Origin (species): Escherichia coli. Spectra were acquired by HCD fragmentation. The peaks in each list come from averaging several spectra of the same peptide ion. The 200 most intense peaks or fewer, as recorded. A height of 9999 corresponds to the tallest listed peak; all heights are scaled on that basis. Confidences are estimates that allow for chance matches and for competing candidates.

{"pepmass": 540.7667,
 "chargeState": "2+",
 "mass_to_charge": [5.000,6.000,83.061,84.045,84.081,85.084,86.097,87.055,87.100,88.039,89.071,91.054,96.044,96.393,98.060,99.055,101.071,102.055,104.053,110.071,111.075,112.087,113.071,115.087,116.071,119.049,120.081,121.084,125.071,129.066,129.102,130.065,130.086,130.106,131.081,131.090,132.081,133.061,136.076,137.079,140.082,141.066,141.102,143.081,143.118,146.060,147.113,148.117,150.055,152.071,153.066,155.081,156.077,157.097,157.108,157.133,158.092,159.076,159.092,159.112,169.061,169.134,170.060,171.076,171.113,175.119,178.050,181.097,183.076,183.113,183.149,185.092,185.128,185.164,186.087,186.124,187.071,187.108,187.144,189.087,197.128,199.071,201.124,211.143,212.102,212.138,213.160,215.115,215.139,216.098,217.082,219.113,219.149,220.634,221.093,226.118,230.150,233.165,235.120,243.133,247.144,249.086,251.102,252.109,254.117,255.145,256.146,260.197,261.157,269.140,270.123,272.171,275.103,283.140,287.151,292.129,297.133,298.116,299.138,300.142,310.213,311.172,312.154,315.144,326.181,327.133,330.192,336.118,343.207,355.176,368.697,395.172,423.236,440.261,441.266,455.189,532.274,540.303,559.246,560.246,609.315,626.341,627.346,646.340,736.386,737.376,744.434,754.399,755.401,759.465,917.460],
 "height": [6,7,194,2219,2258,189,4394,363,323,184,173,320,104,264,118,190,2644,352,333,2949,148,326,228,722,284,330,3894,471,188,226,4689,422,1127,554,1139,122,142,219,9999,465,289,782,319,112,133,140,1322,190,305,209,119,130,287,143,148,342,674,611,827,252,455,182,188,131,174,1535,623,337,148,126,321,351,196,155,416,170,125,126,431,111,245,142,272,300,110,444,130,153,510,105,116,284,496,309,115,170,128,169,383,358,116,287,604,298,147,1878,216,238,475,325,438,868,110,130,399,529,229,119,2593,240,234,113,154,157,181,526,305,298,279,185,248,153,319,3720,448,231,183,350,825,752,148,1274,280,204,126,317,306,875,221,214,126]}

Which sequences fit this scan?
YYQWPAPR
Reliability: 99%
Next best: none found

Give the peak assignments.
84.05 [Q-NH3 immonium], 101.07 [Q immonium], 112.09 [R-NH3 immonium], 136.08 [Y immonium], 137.08 [Y immonium iso1], 157.11 [y1-H2O], 158.09 [y1-NH3], 159.09 [W immonium], 175.12 [y1], 220.63 [y4²⁺], 255.15 [y2-NH3], 256.15 [y2-NH3 iso1], 272.17 [y2], 299.14 [a2], 300.14 [a2 iso1], 326.18 [y3-NH3], 327.13 [b2], 343.21 [y3], 355.18 [internal WPA], 423.24 [y4-NH3], 440.26 [y4], 441.27 [y4 iso1], 455.19 [b3], 609.32 [y5-NH3], 626.34 [y5], 627.35 [y5 iso1], 737.38 [y6-NH3], 754.40 [y6], 755.40 [y6 iso1], 917.46 [y7]

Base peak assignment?
At m/z 136.076: Y immonium, corresponding to the immonium ion of tyrosine.

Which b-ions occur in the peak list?
b2 and b3.

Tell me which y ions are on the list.
y1, y2, y3, y4, y5, y6 and y7.

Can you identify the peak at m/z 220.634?
m/z 220.634 is labelled y4²⁺, which refers to the last 4 residues (PAPR), charge 2+.